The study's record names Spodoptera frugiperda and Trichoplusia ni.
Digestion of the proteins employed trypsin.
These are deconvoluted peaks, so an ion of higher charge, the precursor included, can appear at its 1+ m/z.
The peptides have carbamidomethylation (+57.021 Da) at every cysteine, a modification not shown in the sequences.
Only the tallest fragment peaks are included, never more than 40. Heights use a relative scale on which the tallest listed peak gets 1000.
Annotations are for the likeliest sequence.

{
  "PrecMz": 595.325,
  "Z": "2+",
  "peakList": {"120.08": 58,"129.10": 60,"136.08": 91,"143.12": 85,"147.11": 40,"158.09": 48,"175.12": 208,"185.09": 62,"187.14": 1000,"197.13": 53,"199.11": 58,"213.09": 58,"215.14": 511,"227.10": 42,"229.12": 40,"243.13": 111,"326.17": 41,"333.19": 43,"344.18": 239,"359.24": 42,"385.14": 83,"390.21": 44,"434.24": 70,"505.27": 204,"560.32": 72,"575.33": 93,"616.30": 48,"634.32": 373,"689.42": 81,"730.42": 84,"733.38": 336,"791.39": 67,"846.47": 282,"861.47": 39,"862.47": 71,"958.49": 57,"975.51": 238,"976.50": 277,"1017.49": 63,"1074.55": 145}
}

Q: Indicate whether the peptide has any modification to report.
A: The answer is no.

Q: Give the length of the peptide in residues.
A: 11 residues in total.

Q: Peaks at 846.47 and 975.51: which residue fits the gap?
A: The two peaks differ by 129.04; this matches glutamate (E), residue mass 129.04.

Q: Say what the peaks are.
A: y1-NH3 at 158.09; y1 at 175.12; a2 at 187.14; b2-H2O at 197.13; b2 at 215.14; int(VE) at 229.12; int(LE) at 243.13; b3-H2O at 326.17; y3 at 333.19; b3 at 344.18; y4 at 434.24; y5 at 505.27; y6-H2O at 616.30; y6 at 634.32; y7 at 733.38; y8 at 846.47; y9-NH3 at 958.49; y9 at 975.51

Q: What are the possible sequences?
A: {"TLELVEATSAR": "almost certain, 99%"}

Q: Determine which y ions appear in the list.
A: y1, y3, y4, y5, y6, y7, y8 and y9.